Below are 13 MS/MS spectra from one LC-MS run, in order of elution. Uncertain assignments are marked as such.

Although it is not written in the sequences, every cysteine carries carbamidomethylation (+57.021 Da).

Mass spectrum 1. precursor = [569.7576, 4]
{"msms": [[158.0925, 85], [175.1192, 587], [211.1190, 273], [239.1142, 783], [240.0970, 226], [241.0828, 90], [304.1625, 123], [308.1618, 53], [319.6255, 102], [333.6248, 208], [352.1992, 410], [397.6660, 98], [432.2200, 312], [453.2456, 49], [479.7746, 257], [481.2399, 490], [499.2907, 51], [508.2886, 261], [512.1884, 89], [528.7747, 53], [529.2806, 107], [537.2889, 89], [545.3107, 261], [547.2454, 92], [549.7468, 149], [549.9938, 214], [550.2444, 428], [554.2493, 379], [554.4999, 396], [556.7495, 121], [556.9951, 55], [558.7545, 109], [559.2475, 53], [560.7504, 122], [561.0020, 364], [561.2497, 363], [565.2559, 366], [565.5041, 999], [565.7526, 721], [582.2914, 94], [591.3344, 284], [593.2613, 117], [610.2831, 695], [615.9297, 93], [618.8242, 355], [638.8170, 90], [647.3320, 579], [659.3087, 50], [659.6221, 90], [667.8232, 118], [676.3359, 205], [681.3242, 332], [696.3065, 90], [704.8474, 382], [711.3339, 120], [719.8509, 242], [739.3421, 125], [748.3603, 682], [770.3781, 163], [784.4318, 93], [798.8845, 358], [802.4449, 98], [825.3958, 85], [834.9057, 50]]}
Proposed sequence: not identified

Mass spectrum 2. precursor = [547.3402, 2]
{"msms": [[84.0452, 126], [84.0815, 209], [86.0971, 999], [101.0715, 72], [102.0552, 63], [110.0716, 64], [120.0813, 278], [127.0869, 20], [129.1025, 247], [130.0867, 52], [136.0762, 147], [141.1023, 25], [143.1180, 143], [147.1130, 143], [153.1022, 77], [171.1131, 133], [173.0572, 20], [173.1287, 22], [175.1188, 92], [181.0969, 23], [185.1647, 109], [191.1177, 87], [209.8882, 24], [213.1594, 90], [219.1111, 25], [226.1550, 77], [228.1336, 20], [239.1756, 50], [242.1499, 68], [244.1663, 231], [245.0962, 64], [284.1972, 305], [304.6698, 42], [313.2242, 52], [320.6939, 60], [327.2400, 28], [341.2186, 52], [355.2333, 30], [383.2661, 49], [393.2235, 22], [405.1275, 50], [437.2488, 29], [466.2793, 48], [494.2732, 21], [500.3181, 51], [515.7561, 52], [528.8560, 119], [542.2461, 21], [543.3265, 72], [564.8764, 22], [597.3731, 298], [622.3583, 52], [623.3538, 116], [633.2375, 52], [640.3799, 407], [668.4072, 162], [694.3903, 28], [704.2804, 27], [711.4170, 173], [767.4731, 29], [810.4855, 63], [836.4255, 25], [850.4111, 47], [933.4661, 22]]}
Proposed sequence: GLIVAPPK[+43.0058]AGK
Estimated confidence: fairly confident
Runners-up: none
Peak labels:
y1	147.1130
y5	543.3265
y6	640.3799
y6²⁺	320.6939
y7	711.4170
y8	810.4855
b2	171.1131
b3	284.1972
b4	383.2661
y1-H2O	129.1025
y1-NH3	130.0867
y6-NH3	623.3538
y7-NH3	694.3903
b2-H2O	153.1022
a2	143.1180
IV-CO internal	185.1647
IV internal	213.1594
APPK[+43.0058] internal	437.2488
PPK[+43.0058]AG internal	494.2732
immonium K-NH3	84.0815
immonium L/I	86.0971

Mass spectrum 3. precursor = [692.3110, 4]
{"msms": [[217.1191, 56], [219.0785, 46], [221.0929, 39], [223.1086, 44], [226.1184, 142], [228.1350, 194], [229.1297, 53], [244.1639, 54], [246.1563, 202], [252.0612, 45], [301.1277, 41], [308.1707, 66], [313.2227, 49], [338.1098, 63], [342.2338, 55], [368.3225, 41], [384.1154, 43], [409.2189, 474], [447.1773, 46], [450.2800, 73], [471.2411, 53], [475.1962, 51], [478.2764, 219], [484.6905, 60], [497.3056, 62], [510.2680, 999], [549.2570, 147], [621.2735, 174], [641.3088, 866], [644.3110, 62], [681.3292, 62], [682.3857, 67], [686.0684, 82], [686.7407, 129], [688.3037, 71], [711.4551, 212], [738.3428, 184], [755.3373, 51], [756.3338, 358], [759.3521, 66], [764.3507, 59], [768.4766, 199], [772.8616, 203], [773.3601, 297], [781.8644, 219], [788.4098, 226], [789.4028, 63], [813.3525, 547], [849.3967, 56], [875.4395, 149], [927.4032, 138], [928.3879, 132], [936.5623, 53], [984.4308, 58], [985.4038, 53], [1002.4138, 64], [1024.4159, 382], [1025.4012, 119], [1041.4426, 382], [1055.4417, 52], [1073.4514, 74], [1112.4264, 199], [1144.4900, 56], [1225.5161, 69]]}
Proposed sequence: AVGLHYFSKGN[+0.9840]GENSYGGNGDMTYAR
Estimated confidence: fairly confident
Runners-up: none
Peak labels:
y2	246.1563
y3	409.2189
y4	510.2680
y5	641.3088
y6	756.3338
y7	813.3525
y8	927.4032
y9	984.4308
y10	1041.4426
b3	228.1350
b5	478.2764
b7	788.4098
b8	875.4395
b13²⁺	681.3292
b14²⁺	738.3428
b15²⁺	781.8644
y2-NH3	229.1297
y10-NH3	1024.4159
b15-H2O²⁺	772.8616
b15-NH3²⁺	773.3601
a5	450.2800
YG internal	221.0929
HY internal	301.1277
GLH internal	308.1707

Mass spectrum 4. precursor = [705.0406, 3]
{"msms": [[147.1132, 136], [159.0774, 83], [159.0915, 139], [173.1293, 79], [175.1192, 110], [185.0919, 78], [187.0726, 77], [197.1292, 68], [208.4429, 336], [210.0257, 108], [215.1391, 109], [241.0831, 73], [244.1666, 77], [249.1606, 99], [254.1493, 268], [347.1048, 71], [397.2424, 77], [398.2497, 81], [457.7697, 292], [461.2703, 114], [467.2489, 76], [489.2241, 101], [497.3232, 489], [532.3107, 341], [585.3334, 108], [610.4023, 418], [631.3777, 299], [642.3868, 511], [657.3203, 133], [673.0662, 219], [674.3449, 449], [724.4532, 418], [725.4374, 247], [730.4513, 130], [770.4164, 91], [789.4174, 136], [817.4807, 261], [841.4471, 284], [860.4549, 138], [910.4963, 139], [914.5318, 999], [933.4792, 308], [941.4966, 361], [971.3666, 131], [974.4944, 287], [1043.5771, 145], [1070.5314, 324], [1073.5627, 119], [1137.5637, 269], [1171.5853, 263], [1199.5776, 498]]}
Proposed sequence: RQIVLNCGEEPSVVANTVK
Estimated confidence: confident
Runners-up: none
Peak labels:
y1	147.1132
y4	461.2703
y5	532.3107
y6	631.3777
y7	730.4513
y8	817.4807
y9	914.5318
y9²⁺	457.7697
y10	1043.5771
b3	398.2497
b4	497.3232
b4²⁺	249.1606
b5	610.4023
b6	724.4532
b8	941.4966
b9	1070.5314
b10	1199.5776
a10	1171.5853
GE-CO internal	159.0774
PS internal	185.0919
GE internal	187.0726
CGE internal	347.1048

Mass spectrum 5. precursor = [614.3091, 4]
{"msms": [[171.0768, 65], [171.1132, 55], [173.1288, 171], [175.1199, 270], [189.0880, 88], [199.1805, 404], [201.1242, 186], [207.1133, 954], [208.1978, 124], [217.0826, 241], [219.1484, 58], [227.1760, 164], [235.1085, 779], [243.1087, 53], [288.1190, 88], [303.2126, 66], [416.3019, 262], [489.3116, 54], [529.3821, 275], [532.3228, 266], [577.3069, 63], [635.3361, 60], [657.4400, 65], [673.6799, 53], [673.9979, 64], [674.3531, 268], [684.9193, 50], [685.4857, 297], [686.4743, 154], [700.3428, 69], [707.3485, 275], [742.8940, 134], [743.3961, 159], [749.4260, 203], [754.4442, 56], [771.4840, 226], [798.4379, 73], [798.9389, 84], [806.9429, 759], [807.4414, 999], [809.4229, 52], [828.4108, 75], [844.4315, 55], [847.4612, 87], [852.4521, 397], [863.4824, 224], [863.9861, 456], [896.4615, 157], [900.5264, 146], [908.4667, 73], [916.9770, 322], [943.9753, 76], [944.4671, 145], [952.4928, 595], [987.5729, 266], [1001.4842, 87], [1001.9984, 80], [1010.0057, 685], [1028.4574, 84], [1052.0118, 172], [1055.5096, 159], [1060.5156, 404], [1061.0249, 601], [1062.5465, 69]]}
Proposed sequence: YAVTDAESARECISENQILKR picked at isotope +1
Estimated confidence: confident
Runners-up: none
Peak labels:
y1	175.1199
y2	303.2126
y3	416.3019
y4	529.3821
y5	657.4400
y6	771.4840
y7	900.5264
y8	987.5729
y14²⁺	852.4521
y15²⁺	916.9770
y16²⁺	952.4928
y16³⁺	635.3361
y17²⁺	1010.0057
y17³⁺	673.6799
y18²⁺	1060.5156
y18³⁺	707.3485
b2	235.1085
y6-NH3	754.4442
y15-NH3²⁺	908.4667
y16-NH3²⁺	943.9753
y17-NH3²⁺	1001.4842
y18-NH3²⁺	1052.0118
a2	207.1133
AV internal	171.1132
VT-CO internal	173.1288
TD-CO internal	189.0880
IL-CO internal	199.1805
VT internal	201.1242
TD internal	217.0826
IL internal	227.1760
NQ internal	243.1087
TDA internal	288.1190
y18²⁺ iso1	1061.0249

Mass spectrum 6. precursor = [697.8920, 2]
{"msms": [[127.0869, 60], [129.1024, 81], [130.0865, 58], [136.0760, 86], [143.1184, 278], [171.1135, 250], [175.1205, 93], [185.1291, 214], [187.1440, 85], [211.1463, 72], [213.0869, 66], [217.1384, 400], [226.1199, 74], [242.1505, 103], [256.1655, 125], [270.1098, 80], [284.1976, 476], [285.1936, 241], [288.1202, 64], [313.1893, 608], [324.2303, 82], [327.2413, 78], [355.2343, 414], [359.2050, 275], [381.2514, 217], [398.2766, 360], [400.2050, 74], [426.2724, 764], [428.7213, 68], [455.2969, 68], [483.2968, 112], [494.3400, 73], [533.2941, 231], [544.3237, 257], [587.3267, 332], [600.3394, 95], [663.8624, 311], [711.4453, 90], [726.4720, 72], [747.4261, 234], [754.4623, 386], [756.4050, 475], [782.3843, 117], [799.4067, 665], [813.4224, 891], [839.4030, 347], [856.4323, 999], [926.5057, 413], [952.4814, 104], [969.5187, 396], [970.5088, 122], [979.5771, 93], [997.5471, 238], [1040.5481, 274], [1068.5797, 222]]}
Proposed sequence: GIIAALGPDGK[+43.0058]PSR
Estimated confidence: fairly confident
Runners-up: none
Peak labels:
y1	175.1205
y3	359.2050
y5	587.3267
y7	799.4067
y7²⁺	400.2050
y8	856.4323
y8²⁺	428.7213
y9	969.5187
y10	1040.5481
b2	171.1135
b3	284.1976
b4	355.2343
b5	426.2724
y7-NH3	782.3843
y8-NH3	839.4030
y9-NH3	952.4814
a2	143.1184
a4	327.2413
a5	398.2766
IA internal	185.1291
PD internal	213.0869
ALG internal	242.1505
IAA internal	256.1655
GPD internal	270.1098
AALG internal	313.1893

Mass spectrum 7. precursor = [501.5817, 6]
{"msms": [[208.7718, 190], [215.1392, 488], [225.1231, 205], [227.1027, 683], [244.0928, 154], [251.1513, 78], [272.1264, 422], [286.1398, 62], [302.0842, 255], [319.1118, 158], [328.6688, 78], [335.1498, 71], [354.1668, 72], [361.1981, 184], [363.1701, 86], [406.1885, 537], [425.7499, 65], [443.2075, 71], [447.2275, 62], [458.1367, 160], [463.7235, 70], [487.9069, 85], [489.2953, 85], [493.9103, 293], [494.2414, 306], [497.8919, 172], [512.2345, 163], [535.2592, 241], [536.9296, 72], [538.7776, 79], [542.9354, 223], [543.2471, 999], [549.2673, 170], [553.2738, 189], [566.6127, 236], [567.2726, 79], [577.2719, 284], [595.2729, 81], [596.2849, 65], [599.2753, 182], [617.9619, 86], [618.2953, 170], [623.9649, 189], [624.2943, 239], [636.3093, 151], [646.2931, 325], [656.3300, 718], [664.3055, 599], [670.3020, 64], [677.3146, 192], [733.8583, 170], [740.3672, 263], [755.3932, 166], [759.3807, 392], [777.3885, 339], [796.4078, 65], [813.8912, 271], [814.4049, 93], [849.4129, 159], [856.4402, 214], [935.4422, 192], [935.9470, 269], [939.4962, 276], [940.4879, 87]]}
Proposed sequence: ELTNHSLPEIGDAFGGRDHTTVLHACR picked at isotope +1
Estimated confidence: fairly confident
Runners-up: none
Peak labels:
y2	335.1498
y3	406.1885
y4	543.2471
y4²⁺	272.1264
y5	656.3300
y5²⁺	328.6688
y6	755.3932
y7	856.4402
y13²⁺	740.3672
y13³⁺	493.9103
y14²⁺	813.8912
y14³⁺	542.9354
y15²⁺	849.4129
y15³⁺	566.6127
y17²⁺	935.4422
y17³⁺	623.9649
b5	595.2729
y8-H2O	939.4962
y9-H2O²⁺	538.7776
y10-H2O²⁺	596.2849
b2-H2O	225.1231
b5-H2O	577.2719
b6-H2O	664.3055
b7-H2O	777.3885
a2	215.1392
PE internal	227.1027
GDA internal	244.0928
LH internal	251.1513
IGD internal	286.1398
PEIGD internal	512.2345
y13³⁺ iso1	494.2414
y17³⁺ iso1	624.2943
y17²⁺ iso1	935.9470

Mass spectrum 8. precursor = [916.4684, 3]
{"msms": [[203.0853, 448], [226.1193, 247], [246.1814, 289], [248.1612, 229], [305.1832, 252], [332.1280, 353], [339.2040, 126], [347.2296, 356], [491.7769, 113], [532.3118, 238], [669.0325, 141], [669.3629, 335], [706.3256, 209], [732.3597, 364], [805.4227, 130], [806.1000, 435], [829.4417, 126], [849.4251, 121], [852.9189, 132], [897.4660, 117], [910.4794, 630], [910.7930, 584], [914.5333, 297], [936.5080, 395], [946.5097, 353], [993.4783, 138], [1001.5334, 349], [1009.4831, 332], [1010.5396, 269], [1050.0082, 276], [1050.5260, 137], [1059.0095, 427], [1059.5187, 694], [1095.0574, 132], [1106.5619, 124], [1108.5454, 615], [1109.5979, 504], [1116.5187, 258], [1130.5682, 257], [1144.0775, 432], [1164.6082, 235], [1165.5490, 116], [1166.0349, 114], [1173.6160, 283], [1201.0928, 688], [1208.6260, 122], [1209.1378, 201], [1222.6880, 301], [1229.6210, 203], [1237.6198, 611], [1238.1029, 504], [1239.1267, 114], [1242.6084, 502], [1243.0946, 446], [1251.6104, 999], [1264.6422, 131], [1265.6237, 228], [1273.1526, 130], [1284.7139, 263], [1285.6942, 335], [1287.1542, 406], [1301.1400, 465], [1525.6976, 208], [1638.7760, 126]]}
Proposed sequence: AMEAPLRQIVLNCGEEPSVVANTVK + a sodium ion in place of a proton (+21.982 Da) (site open)
Estimated confidence: fairly confident
Runners-up: none
Peak labels:
y2	246.1814
y3	347.2296
y5	532.3118
y9	914.5333
y12	1251.6104
y13²⁺	706.3256
y14	1525.6976
y15	1638.7760
y22²⁺	1208.6260
y23²⁺	1273.1526
b2	203.0853
b3	332.1280
b8	897.4660
b9	1010.5396
b10	1109.5979
b11	1222.6880
b15²⁺	852.9189
b18²⁺	1009.4831
b19²⁺	1059.0095
b20²⁺	1108.5454
b21²⁺	1144.0775
b22²⁺	1201.0928
b24²⁺	1301.1400
y19-NH3²⁺	1059.5187
y21-NH3²⁺	1164.6082
y23-NH3²⁺	1264.6422
b19-H2O²⁺	1050.0082
b23-H2O²⁺	1242.6084
b23-NH3²⁺	1243.0946
prec-H2O³⁺	910.4794
prec-NH3³⁺	910.7930
y22²⁺ iso1	1209.1378

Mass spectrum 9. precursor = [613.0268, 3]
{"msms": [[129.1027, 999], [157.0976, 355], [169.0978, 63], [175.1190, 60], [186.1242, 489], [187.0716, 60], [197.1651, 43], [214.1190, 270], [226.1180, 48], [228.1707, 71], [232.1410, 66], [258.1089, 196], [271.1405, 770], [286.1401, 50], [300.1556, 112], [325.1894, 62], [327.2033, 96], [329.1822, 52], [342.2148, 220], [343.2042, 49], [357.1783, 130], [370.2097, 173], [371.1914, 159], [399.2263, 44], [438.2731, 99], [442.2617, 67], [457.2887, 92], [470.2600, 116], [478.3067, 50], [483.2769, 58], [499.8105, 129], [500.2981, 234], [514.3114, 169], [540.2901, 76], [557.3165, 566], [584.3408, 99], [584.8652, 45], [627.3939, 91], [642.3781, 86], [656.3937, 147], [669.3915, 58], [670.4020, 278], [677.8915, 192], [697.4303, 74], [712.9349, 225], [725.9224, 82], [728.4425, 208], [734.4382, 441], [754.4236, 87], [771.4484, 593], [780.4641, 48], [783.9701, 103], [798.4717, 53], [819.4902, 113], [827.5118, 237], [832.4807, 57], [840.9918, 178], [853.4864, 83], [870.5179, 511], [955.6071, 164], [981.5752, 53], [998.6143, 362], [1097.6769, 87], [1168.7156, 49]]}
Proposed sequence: none found

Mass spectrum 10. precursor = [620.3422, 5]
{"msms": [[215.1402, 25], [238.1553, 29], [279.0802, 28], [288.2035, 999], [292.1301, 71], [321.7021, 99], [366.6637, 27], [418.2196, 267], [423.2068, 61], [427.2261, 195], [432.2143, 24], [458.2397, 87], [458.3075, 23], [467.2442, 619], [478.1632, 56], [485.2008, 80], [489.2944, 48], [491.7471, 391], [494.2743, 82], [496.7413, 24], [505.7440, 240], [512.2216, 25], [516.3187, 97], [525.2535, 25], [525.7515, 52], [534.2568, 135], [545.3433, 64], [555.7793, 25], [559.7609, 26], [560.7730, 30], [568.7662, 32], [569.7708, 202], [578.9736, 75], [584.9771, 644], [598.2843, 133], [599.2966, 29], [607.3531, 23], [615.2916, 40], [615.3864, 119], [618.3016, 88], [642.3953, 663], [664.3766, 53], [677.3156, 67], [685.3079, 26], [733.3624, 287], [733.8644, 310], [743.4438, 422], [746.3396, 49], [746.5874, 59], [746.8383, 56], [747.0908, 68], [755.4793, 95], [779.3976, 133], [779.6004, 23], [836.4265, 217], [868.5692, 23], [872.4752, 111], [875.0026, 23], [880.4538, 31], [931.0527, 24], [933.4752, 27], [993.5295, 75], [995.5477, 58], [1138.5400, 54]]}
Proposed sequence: YQGGHNAGHTLVIN[+0.9840]GEKTVLHLIPSGILR picked at isotope +2
Estimated confidence: fairly confident
Runners-up: none
Peak labels:
y2	288.2035
y4	458.3075
y5	545.3433
y6	642.3953
y6²⁺	321.7021
y7	755.4793
y8	868.5692
y17²⁺	931.0527
b2	292.1301
b10²⁺	512.2216
b11²⁺	568.7662
b12²⁺	618.3016
b11-H2O²⁺	559.7609

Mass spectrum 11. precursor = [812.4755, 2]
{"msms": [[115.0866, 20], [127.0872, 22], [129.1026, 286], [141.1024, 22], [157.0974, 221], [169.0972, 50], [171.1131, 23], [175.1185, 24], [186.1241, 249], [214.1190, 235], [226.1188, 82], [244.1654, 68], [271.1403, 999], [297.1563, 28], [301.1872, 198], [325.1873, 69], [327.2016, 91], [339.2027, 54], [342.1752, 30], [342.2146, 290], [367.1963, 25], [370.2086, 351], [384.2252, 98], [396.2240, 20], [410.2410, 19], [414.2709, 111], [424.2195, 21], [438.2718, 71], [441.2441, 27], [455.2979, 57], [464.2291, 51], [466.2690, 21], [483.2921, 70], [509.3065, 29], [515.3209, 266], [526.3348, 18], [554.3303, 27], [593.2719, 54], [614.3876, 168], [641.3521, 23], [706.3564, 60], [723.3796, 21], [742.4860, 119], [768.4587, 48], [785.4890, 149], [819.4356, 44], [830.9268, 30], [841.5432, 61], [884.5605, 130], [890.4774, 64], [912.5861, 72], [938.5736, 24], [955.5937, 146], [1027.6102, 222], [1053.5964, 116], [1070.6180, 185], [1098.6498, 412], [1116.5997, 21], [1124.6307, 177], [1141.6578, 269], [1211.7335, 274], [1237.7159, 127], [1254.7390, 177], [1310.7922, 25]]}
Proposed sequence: GVNVLADAVK[+43.0058]VTLGPK
Estimated confidence: fairly confident
Runners-up: none
Peak labels:
y2	244.1654
y3	301.1872
y4	414.2709
y5	515.3209
y6	614.3876
y7	785.4890
y8	884.5605
y9	955.5937
y10	1070.6180
y11	1141.6578
y12	1254.7390
b2	157.0974
b3	271.1403
b4	370.2086
b5	483.2921
b6	554.3303
y7-NH3	768.4587
y9-NH3	938.5736
y10-NH3	1053.5964
y11-NH3	1124.6307
y12-NH3	1237.7159
b5-NH3	466.2690
a2	129.1026
a4	342.2146
a5	455.2979
a6	526.3348
AV internal	171.1131
VN-CO internal	186.1241
VN internal	214.1190
NVL internal	327.2016

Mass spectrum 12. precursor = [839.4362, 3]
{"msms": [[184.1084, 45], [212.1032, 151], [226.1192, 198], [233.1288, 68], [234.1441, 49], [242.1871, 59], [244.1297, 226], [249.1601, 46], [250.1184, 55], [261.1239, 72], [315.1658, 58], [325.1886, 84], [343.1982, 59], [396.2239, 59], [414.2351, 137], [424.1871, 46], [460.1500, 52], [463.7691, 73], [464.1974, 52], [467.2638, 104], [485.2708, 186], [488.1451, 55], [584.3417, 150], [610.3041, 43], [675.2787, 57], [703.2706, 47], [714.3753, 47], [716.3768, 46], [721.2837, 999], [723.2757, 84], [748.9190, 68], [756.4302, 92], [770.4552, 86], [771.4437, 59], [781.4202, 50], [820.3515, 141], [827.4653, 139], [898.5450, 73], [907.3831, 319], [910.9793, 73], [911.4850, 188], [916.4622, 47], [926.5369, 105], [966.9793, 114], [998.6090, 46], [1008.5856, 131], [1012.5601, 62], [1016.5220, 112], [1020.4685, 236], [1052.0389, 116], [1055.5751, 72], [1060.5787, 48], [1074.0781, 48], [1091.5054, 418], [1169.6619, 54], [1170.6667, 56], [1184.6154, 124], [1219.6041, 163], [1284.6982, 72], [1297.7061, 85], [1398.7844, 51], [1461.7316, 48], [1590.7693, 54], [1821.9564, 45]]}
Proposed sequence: GIDKAVTAAVEELKALSVPCS[+27.9949]DSK
Estimated confidence: tentative
Runners-up: GIDKAVTAAVEELKALSVPCSDS[+27.9949]K, doubtful
Peak labels for the leading candidate:
y2	234.1441
y4	464.1974
y6	721.2837
y7	820.3515
y8	907.3831
y9	1020.4685
y10	1091.5054
y11	1219.6041
y11²⁺	610.3041
y13	1461.7316
y14	1590.7693
y17²⁺	916.4622
y18²⁺	966.9793
y19²⁺	1016.5220
y20²⁺	1052.0389
b4	414.2351
b5	485.2708
b6	584.3417
b7²⁺	343.1982
b8	756.4302
b9	827.4653
b10	926.5369
b10²⁺	463.7691
b11	1055.5751
b12	1184.6154
b13	1297.7061
b15²⁺	748.9190
y6-H2O	703.2706
b4-H2O	396.2239
b5-H2O	467.2638
LK internal	242.1871
DK internal	244.1297
DKA internal	315.1658
PCS[+27.9949]D internal	488.1451

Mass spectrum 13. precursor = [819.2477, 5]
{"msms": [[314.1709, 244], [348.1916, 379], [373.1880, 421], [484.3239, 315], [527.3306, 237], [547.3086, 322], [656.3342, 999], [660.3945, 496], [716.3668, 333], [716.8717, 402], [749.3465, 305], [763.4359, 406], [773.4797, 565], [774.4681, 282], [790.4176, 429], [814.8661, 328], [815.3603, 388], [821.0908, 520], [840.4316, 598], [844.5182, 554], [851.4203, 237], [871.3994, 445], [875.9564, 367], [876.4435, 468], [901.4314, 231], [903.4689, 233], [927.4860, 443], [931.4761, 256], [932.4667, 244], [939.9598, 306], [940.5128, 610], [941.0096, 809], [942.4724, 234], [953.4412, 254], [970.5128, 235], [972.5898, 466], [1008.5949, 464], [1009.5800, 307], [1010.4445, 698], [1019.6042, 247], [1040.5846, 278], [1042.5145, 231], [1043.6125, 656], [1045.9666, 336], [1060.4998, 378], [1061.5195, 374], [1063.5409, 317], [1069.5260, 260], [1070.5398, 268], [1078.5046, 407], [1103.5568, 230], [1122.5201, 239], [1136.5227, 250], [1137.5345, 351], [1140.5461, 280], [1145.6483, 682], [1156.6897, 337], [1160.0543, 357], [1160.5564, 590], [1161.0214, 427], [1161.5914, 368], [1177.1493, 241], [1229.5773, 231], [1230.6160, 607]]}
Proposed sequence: EIAQQYQQALAALPFQPLSLPAWPHVHAWHLFIIR picked at isotope +2
Estimated confidence: tentative
Runners-up: none
Peak labels:
y12²⁺	763.4359
y15²⁺	940.5128
y17²⁺	1040.5846
y19²⁺	1145.6483
b3	314.1709
b9	1060.4998
b9-H2O	1042.5145
y15²⁺ iso1	941.0096

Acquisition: The enzyme used for digestion was trypsin. Run on Q Exactive, fragmented with HCD.